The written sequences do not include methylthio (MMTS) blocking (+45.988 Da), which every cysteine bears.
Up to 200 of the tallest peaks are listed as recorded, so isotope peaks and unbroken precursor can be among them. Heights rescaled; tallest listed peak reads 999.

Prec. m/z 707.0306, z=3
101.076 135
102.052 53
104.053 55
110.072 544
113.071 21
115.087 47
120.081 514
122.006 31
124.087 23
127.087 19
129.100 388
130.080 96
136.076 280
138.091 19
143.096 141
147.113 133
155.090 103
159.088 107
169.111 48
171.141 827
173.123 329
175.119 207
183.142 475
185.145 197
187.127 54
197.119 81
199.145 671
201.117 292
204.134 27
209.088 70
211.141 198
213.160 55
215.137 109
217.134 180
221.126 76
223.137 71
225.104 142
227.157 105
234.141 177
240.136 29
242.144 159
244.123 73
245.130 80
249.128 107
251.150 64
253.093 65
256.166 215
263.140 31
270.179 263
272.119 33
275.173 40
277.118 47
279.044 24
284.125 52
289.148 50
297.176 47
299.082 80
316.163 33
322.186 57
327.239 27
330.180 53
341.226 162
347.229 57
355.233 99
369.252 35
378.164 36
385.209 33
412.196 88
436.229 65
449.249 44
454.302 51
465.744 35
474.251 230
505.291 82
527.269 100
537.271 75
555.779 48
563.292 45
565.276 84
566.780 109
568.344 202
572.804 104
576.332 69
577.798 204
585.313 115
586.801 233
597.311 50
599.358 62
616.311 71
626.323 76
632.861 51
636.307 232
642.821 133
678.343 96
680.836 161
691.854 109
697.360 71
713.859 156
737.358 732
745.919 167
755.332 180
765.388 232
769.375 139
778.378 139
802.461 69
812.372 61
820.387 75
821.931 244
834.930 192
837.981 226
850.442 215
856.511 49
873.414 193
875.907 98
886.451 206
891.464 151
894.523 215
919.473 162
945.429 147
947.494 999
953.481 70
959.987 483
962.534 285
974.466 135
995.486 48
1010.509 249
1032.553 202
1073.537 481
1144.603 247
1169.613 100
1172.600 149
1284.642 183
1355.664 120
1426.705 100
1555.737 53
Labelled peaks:
imm(F) 120.081
y1 175.119
y2 322.186
b3-H2O 330.180
internal-TFE 378.164
y3 436.229
y8-NH3²⁺ 465.744
y8²⁺ 474.251
b9²⁺ 537.271
y4 565.276
b10-H2O²⁺ 577.798
b10²⁺ 586.801
b11-H2O²⁺ 626.323
y5 636.307
y12²⁺ 691.854
y6 737.358
y13²⁺ 765.388
y14²⁺ 821.931
y7 850.442
y15²⁺ 886.451
b8 945.429
y8 947.494
y16²⁺ 959.987
y17²⁺ 1010.509
b9 1073.537
a10 1144.603
b10 1172.600
Leading candidate: VTFELFADKVPITAENFR plus a sodium ion in place of a proton (+21.982 Da), site not determined, 0.90

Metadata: The sample was obtained from Gallus gallus. Sample conditions: strain: specific-pathogen-free White Leghorn; material: spleen; time: 4 days post-infection. The peptides come from proteins digested with trypsin. Instrument | Q Exactive.